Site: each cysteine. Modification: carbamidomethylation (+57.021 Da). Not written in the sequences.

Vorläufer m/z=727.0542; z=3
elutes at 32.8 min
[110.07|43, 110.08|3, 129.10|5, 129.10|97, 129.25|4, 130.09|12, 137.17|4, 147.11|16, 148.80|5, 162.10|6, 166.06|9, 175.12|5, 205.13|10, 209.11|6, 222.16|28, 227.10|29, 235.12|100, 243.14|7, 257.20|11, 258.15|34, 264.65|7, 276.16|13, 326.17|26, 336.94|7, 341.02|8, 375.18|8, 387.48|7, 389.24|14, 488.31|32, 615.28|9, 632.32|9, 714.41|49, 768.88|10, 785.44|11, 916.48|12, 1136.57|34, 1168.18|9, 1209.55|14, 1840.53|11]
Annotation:
  110.07 immonium H
  129.10 b_2++
  130.09 y_1-NH3
  147.11 y_1
  209.11 internal-HA
  227.10 internal-PE
  235.12 internal-PH
  243.14 internal-LQ(deam)
  257.20 b_2
  258.15 y_2-H2O
  276.16 y_2
  326.17 internal-PEV
  389.24 y_3
  488.31 y_4
  714.41 y_6
  785.44 y_7
  916.48 y_8
  1136.57 y_10
Shortlist:
1. KKPHASVGTHGYMAPEVLQ(deam)K, 90%
Mods: deamidation on Q19
Molecular formula: C97H155N27O28S
Calculated mass: 2178.1256 Da
Precursor mass error: +7.0 ppm
Cleavages seen: 9 of 19
Stretches of unproven order: P3-H10, G11-Y12, P15-E16

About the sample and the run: The sample analysed here came from Homo sapiens. Digestion was done with trypsin. The experiment used HCD for fragmentation.